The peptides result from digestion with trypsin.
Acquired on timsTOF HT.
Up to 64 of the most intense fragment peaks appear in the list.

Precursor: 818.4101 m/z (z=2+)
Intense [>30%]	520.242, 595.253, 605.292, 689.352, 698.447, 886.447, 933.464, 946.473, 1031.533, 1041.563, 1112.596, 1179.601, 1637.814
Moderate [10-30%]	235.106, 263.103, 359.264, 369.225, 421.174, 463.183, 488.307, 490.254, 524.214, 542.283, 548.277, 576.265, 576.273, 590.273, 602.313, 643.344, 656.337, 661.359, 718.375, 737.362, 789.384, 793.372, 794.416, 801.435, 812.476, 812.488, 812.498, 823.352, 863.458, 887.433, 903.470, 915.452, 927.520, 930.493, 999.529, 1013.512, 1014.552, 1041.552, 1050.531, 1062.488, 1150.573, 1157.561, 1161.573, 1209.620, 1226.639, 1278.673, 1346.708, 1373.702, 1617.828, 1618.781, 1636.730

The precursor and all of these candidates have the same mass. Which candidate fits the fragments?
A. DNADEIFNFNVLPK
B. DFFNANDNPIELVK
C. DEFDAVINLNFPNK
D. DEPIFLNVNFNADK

B fits best. For the b and y ions, the match counts are 0 for A, 12 for B, 0 for C and 0 for D.

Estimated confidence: 0.99
What each peak is: {"235.106": "a2", "263.103": "b2", "359.264": "y3", "488.307": "y4", "524.214": "b4", "595.253": "b5", "698.447": "y6", "812.488": "y7", "927.520": "y8", "1041.563": "y9", "1112.596": "y10", "1209.620": "y11-NH3", "1226.639": "y11", "1373.702": "y12"}
Probable co-eluting peptide: DAAYVAAQNGTIVFVNTLDGSAAGK, 3+, precursor 818.41. Ions: b4 421.174, b5 520.242, y7 605.292, y8 718.375, y10 933.464, b11 1062.488, y12 1179.601, y13 1278.673